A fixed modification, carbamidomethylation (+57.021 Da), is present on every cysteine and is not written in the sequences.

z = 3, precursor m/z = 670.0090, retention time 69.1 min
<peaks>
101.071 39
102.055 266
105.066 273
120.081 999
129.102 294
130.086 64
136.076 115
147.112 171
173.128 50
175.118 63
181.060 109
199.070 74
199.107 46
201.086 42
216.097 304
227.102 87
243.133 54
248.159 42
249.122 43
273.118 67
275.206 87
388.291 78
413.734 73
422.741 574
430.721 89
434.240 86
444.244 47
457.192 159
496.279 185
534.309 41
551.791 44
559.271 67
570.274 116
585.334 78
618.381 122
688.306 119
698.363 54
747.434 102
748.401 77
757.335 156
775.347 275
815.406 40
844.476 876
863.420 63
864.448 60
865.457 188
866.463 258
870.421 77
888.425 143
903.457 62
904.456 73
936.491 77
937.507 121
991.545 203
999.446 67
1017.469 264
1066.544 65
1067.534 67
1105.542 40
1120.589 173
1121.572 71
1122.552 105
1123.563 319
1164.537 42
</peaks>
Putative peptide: SDKLDESIEFPETEIKK
Posterior probability: 99%
Mods: none; Formula: C88H142N20O33; Mass error: +0.2 ppm; Share of listed intensity explained: 63%; Cleavages seen: 11 of 16; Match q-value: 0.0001; Species: Marchantia polymorpha; Order not fixed by the main ion series: S1-L4, P11-E12, T13-E14
Identified fragments: 102.06 is immonium E; 120.08 is immonium F; 129.10 is y1-H2O; 130.09 is y1-NH3; 147.11 is y1; 199.11 is int(PE-CO); 227.10 is int(PE); 243.13 is int(IE); 275.21 is y2; 388.29 is y3; 413.73 is y7-H2O²⁺; 422.74 is y7²⁺; 444.24 is b4; 457.19 is int(PETE); 496.28 is y8²⁺; 551.79 is y9-H2O²⁺; 559.27 is b5; 570.27 is int(PETEI); 618.38 is y5; 688.31 is b6; 757.34 is b7-H2O; 775.35 is b7; 844.48 is y7; 870.42 is b8-H2O; 888.43 is b8; 991.55 is y8; 1017.47 is b9; 1120.59 is y9; 1164.54 is b10

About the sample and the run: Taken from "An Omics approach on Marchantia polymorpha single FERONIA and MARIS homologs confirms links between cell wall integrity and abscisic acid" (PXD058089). Organism(s): Marchantia polymorpha. Sample conditions: run type: fraction series; material: thallus with rhizoids; pooled conditions: Tak-1, Tak-2, Mpfer-1, Mpmri-1; extract: strong cation exchange fractionation; fraction: SCX fraction 6. enzyme=trypsin. The instrument in this experiment was Q Exactive Plus; ions were fragmented by HCD.